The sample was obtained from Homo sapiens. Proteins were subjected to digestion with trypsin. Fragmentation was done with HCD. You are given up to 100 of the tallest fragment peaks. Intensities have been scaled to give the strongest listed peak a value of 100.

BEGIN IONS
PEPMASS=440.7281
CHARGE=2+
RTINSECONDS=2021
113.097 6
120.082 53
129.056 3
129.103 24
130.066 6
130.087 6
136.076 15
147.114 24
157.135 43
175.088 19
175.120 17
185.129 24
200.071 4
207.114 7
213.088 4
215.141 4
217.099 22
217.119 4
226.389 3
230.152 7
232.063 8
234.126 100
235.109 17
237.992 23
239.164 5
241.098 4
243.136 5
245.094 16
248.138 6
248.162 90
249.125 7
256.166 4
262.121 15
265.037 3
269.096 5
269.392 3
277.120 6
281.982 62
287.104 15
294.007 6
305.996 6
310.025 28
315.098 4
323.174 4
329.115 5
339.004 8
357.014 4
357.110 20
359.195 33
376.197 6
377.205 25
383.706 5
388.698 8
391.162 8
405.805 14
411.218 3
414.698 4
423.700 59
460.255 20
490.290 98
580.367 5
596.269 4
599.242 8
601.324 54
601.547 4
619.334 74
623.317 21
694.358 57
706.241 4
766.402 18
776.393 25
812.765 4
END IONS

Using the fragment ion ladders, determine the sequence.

Neutral precursor mass: 879.442 Da, from m/z 440.7281 at charge 2+.

For the y series, read from the C-terminus and start from water plus a proton (19.018):
y1 147.114: +128.096 = K
y2 248.162: +101.048 = T
y3 377.205: +129.043 = E
y4 490.290: +113.085 = L/I
y5 619.334: +129.044 = E
y6 766.402: +147.068 = F
From the final y ion to the whole peptide (MH+): 114.05 = N

The b-ion series, read from the N-terminus, with a start of 1.007 (one proton):
b2 262.121: +261.114 = a gap that could be F + N
b3 391.162: +129.041 = E

The match is NFELETK (calculated mass 879.434 Da). Note that the steps do not separate L from I.

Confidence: 99%
Ion assignments: Imm-F = 120.082, y(1)-H2O+ = 129.103, y(1)-NH3+ = 130.087, y(1)+ = 147.114, int EL-CO = 215.141, y(2)-H2O+ = 230.152, a(2)+ = 234.126, int EL = 243.136, b(2)-NH3+ = 245.094, y(2)+ = 248.162, int FE-CO = 249.125, b(2)+ = 262.121, int FE = 277.120, y(3)-H2O+ = 359.195, y(3)+ = 377.205, y(6)++ = 383.706, b(3)+ = 391.162, y(4)+ = 490.290, y(5)-H2O+ = 601.324, y(5)+ = 619.334, y(6)+ = 766.402